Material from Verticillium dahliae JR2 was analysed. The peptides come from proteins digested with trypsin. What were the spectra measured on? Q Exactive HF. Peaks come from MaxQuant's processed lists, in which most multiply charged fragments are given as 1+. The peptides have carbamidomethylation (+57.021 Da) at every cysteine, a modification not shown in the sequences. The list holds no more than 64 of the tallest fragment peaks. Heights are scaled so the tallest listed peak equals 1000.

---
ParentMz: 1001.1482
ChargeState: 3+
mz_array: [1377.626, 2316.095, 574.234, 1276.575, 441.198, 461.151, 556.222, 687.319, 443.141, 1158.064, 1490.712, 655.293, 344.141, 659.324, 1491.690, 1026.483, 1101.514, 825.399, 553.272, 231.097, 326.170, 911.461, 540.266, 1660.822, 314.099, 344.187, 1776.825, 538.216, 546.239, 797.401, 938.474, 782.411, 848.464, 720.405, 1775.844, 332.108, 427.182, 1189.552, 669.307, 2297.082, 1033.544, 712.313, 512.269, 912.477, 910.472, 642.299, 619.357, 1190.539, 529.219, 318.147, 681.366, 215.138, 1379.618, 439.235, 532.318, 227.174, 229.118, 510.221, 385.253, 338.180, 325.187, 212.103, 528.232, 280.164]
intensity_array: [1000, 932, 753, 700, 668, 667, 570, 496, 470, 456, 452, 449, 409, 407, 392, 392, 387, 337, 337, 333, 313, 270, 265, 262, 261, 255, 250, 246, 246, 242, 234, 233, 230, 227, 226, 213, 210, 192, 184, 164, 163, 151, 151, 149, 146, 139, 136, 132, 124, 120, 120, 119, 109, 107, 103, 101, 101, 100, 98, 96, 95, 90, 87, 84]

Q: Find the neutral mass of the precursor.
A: Computed: 3000.423 Da. Method: (m/z − 1.00728) × 3.

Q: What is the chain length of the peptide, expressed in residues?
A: 26 residues long.

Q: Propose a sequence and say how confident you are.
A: LN[Deamidated]DTEIPVEDVDGLLTSYDETKNTYR
Estimated confidence: 0.98

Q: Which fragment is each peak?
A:
215.14 internal LT
227.17 internal LL
229.12 b2
231.10 internal TE
314.10 internal N[Deamidated]DT-H2O
326.17 internal PVE
332.11 internal N[Deamidated]DT
338.18 y2
344.14 b3
427.18 b4-H2O
439.24 y3
441.20 internal PVED
461.15 internal N[Deamidated]DTE
540.27 internal PVEDV
546.24 a5
553.27 y4
556.22 b5-H2O
574.23 b5
655.29 internal PVEDVD
659.32 a6
669.31 b6-H2O
681.37 y5
687.32 b6
782.41 y6
911.46 y7
1026.48 y8
1158.06 y20 2+
1189.55 y9
1276.58 y10
1377.63 y11
1490.71 y12
1660.82 y14
1775.84 y15
2297.08 y20-H2O

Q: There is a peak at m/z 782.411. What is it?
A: The peak at m/z 782.411 is the ion y6, which here means the last 6 residues (TKNTYR), charge 1+.

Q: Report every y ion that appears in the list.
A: y2, y3, y4, y5, y6, y7, y8, y9, y10, y11, y12, y14, y15 and y20.

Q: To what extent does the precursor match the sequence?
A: The error is +4.7 ppm relative to the theoretical m/z of 1001.1435.